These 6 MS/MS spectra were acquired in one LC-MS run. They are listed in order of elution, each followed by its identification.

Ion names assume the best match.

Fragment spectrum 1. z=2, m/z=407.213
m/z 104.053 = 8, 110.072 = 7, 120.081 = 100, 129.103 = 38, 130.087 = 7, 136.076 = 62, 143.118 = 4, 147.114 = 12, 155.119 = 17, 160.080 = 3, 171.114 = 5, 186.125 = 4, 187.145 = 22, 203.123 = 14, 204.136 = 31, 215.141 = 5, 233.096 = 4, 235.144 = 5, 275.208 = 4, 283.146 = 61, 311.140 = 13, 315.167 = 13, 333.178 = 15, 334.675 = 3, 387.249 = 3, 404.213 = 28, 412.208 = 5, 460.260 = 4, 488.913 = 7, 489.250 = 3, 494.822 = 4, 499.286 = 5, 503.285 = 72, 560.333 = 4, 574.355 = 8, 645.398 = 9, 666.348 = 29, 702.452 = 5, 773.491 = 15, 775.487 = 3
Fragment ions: y1 147.114, y2 204.136, y3 333.178, y4 404.213, y5 503.285, y6 666.348, b2 311.140, y1-H2O 129.103, y1-NH3 130.087, y2-H2O 186.125, y3-H2O 315.167, a2 283.146, int. VA-CO 143.118, int. VA 171.114, immonium F 120.081, immonium Y 136.076
Candidate: FYVAEGK (confidence 0.99)
Chemical formula: C39H56N8O11 | Protein: Tetratricopeptide repeat (DEACI_0240, A0A8S0WKU4) | Neutral mass: 812.411 Da

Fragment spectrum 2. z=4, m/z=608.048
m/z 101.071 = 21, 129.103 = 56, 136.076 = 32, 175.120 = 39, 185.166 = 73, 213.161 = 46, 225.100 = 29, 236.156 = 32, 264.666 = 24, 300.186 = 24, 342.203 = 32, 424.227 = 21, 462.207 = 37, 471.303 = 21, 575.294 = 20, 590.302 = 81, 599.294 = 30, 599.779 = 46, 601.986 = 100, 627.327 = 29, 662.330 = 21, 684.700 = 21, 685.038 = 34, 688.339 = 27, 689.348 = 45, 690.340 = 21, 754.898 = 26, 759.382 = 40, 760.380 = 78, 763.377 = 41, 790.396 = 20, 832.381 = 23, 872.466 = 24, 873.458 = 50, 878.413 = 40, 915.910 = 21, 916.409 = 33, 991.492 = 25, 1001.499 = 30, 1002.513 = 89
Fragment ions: y1 175.120, y4 471.303, y4²⁺ 236.156, y5²⁺ 264.666, y6²⁺ 300.186, y9 872.466, y10 1001.499, b6 627.327, b7 790.396, b16²⁺ 915.910, immonium Y 136.076, b16²⁺+i 916.409
Candidate: RLENGGYVESHWETGDAGPAKR (confidence 0.90)
Chemical formula: C104H157N33O35 | Protein: Transcriptional regulator PadR-like family (DEACI_1033, A0A8S0X3V0) | Neutral mass: 2428.163 Da

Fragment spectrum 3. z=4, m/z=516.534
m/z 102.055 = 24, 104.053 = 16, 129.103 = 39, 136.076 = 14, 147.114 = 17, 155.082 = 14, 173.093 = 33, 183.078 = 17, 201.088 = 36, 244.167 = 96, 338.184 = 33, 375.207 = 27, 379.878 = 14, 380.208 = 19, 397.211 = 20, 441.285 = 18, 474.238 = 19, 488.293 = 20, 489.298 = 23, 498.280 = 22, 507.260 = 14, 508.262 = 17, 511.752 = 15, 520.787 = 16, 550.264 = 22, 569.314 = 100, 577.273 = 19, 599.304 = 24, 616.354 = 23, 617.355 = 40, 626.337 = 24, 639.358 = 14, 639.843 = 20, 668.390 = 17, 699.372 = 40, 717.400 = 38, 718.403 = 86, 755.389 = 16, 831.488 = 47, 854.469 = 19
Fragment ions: y5 668.390, y6 854.469, y8²⁺ 520.787, y9²⁺ 569.314, y9³⁺ 379.878, y10²⁺ 626.337, b5 441.285, b7 699.372, immonium E 102.055
Candidate: KAAGLEELNPSVWHKEVR (confidence 0.90)
Chemical formula: C92H147N27O27 | Protein: CRISPR associated protein Cas6 (DEACI_0128, A0A8S0W543) | Neutral mass: 2062.107 Da
Another precursor seems to contribute: EALTQIMPK (2+), giving y1 147.114, b2 201.088, y2 244.167, y3 375.207, y4 488.293, y5 616.354, y6 717.400

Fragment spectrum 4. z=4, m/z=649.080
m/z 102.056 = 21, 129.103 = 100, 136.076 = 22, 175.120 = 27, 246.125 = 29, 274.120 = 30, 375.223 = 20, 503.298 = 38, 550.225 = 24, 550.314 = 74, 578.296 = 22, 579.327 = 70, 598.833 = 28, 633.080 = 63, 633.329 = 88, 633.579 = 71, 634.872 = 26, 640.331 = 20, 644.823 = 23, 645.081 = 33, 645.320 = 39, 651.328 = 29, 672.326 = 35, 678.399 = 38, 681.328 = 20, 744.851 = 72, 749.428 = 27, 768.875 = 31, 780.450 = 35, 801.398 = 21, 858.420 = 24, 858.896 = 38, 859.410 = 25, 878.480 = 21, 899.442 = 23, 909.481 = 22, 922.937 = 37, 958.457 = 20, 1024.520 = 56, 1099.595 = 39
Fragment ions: y1 175.120, y5 678.399, y6 749.428, y6²⁺ 375.223, y7 878.480, y16³⁺ 672.326, b5 579.327, b12²⁺ 744.851, b13²⁺ 801.398, b14²⁺ 858.420, b15²⁺ 922.937, b16²⁺ 958.457, precursor-CH4SO⁴⁺ 633.080, precursor-NH3⁴⁺ 644.823, immonium E 102.056, immonium Y 136.076, precursor-CH4SO⁴⁺+i 633.329, precursor-CH4SO⁴⁺+2i 633.579
Candidate: PIRPDERDYM(+15.99)AQINEAKEFVR (confidence 0.90)
Chemical formula: C112H177N33O36S | Protein: Purine nucleoside phosphorylase (DEACI_2543, A0A8S0W8U4) | Neutral mass: 2592.291 Da

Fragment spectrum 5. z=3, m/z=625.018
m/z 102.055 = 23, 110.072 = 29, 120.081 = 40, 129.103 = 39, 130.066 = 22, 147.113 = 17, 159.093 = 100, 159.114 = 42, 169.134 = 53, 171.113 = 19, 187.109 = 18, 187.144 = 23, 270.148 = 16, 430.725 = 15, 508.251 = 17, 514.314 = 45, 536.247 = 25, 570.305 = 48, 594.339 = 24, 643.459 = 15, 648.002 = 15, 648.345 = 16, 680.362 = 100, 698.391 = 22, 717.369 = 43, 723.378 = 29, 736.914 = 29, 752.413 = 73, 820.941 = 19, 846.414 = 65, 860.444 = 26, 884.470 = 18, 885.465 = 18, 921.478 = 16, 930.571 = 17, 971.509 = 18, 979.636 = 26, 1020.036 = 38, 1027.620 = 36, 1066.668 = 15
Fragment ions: y1 147.113, y9 979.636, y10 1066.668, y14²⁺ 736.914, b2 187.109, y1-H2O 129.103, b3-H2O 270.148, a2 159.114
Candidate: SVTLSSTMSPAVKINPLK (confidence 0.90)
Chemical formula: C82H145N21O26S | Protein: Large ribosomal subunit protein uL1 (rplA, A0A8S0X3I8) | Neutral mass: 1872.032 Da
Another precursor seems to contribute: LGTQGLQWPVPTAEHPGTKFLHEGKFSR (5+), giving b2 171.113, y5 594.339, b7 698.391, y6 723.378, y7 860.444, b8 884.470

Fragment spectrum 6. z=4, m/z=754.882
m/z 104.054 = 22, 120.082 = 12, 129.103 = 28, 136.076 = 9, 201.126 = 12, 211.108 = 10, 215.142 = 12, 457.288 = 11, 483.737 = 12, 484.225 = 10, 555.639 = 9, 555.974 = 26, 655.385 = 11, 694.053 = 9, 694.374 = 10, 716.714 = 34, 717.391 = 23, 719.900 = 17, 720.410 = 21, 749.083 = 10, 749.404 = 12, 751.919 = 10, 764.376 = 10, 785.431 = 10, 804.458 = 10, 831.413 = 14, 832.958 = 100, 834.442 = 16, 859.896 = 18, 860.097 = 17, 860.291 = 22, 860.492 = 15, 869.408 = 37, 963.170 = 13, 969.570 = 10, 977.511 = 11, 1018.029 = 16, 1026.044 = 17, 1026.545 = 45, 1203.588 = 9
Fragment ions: y8²⁺ 457.288, y12²⁺ 655.385, y13²⁺ 719.900, y15²⁺ 832.958, y15³⁺ 555.639, y18²⁺ 977.511, y19²⁺ 1026.044, y20³⁺ 716.714, b7 869.408, b8²⁺ 483.737, b11-H2O 1203.588, int. PPGTM 484.225, immonium M 104.054, immonium F 120.082, immonium Y 136.076
Candidate: MGFDRVYPPGTMPEEPIADLRRDLGLA (confidence 0.90)
Chemical formula: C133H210N36O40S2 | Protein: Glutamate mutase sigma subunit (glmS, A0A8S0Y1I9) | Neutral mass: 3015.499 Da

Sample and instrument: Species sampled: Acididesulfobacillus acetoxydans. The sample: strain: DSM 29876; material: cells; medium: anoxic basal medium with glycerol and yeast extract; time: mid-exponential phase; treatment: sulfate as electron acceptor (20 mM sulfate). The sample was digested using trypsin. Instrument: Orbitrap Exploris 480, HCD.